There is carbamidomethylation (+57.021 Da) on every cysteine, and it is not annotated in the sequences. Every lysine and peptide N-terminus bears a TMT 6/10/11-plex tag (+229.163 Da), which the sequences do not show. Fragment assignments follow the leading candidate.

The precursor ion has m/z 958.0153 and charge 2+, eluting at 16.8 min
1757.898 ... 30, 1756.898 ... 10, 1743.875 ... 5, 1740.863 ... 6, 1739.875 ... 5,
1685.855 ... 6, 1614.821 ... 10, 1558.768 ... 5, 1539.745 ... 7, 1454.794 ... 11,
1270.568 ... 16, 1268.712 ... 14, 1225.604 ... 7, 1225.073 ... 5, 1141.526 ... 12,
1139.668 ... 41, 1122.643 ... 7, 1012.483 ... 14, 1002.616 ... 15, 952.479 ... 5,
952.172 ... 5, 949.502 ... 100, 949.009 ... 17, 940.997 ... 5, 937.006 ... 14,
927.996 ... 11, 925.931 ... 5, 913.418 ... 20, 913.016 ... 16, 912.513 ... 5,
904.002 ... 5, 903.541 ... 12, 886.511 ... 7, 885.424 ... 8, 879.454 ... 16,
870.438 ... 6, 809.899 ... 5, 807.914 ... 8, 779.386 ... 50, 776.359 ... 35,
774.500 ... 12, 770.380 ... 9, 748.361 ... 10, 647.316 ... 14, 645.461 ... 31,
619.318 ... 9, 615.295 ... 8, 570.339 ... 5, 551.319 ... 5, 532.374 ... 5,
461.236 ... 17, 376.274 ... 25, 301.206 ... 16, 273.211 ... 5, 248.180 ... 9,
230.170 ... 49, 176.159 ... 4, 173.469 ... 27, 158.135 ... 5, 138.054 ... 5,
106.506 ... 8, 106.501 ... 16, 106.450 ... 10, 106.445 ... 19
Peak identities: 230.170 whole tag; 273.211 a_1; 301.206 b_1; 376.274 y_1; 461.236 b_2; 532.374 y_2; 570.339 y_7++; 619.318 a_3; 645.461 y_3; 647.316 b_3; 748.361 a_4; 770.380 b_10++; 774.500 y_4; 776.359 b_4; 807.914 y_10++; 885.424 a_5; 886.511 y_5-NH3; 903.541 y_5; 913.418 b_5; 949.009 precursor-H2O++; 949.502 precursor-NH3++; 1002.616 y_6; 1012.483 b_6; 1122.643 y_7-NH3; 1139.668 y_7; 1141.526 b_7; 1268.712 y_8; 1270.568 b_8; 1454.794 y_9; 1539.745 b_10; 1614.821 y_10
Proposed peptides:
#1 ACWEHVEEIRK - very strong, 99%
Mods: only the fixed ones
Chemical formula: C79[13C]8H137N21[15N]2O23S
Calculated mass: 1914.0187 Da
Precursor mass error: -1.4 ppm
Share of listed intensity explained: 62%
Bonds covered: 10 of 10
Protein: inositol-3-phosphate synthase (CTHT_0052500, G0SDP4)
Precursor neutral mass: 1914.016 Da
Residues whose order the peaks leave open: none

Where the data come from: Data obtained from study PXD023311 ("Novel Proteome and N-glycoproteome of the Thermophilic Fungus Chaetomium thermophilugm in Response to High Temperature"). The biological material was derived from Thermochaetoides thermophila. Recorded for this sample: strain: CGMCC 3.17990; material: mycelium; medium: CCM medium; time: 3 days growth; temperature: 30, 50 and 55 °C mixed in one TMT set; fraction: 17. Proteins were digested with trypsin. The fragmentation method was HCD, and the measurements were made on Q Exactive Plus.